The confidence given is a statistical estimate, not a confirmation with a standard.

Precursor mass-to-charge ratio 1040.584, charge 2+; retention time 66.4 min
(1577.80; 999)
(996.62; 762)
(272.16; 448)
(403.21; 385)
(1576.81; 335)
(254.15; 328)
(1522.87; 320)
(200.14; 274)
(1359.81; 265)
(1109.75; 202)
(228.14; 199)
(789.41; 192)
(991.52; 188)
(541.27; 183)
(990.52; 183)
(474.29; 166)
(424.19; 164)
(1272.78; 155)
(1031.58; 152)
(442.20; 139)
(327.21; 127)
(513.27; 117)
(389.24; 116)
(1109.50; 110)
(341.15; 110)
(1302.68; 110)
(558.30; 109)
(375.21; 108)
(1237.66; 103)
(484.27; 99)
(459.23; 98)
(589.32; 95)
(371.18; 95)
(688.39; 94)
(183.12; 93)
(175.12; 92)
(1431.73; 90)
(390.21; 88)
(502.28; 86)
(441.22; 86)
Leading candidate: QVSSGVYSYLPLANLVLEK (confidence 0.90)
Formula: C96H154N22O29 | Theoretical neutral mass: 2079.1252 Da | Explained intensity: 37% | Backbone bonds with an ion: 7 of 18 | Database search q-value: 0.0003 | Protein: Proline--tRNA ligase (proS, A0AAW8RAA0) | Organism: Carnobacterium divergens
Marked peaks:
mz,ion
389.24,y3
996.62,y9
1272.78,y11
1359.81,y12
1522.87,y13
228.14,b2
459.23,b5
558.30,b6
441.22,b5-H2O
442.20,b5-NH3
541.27,b6-NH3
200.14,a2
1031.58,precursor-H2O++
327.21,NLV internal
Apparently also in the isolation window: ASIMVPNEFVGAVMEISQR [z=2] - y1 175.12, b3 272.16, y3 390.21, b4 403.21, b5 502.28, y9 990.52, y14 1576.81

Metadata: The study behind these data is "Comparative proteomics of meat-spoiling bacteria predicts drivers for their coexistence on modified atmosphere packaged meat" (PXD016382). The sample: material: bacterial cells; medium: meat simulation medium; time: exponential growth phase. The digesting enzyme was trypsin. Fragment spectra were generated by HCD and measured on Q Exactive HF-X.